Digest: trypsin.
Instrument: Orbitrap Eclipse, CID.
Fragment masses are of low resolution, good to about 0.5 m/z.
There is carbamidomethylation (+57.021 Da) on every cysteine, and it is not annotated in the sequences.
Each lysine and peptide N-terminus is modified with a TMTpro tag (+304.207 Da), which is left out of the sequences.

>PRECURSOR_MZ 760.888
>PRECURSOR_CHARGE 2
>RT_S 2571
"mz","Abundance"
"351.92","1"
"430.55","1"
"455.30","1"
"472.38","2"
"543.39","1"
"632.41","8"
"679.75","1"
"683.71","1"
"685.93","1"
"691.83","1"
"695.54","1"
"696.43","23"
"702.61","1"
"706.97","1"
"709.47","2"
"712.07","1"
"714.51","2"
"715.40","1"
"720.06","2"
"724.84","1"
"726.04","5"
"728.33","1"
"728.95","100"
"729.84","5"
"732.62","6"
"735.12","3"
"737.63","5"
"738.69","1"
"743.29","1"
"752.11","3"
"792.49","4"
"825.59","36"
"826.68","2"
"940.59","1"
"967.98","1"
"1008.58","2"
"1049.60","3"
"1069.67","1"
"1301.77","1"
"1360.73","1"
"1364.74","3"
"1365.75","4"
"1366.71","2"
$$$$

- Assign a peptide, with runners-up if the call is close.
  M[+15.9949]EDPNAAPSIR
How sure: 99%

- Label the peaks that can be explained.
  b3 (696.43), p-H2O^2 (752.11), y8 (825.59), y8 iso1 (826.68), b7 (1049.60)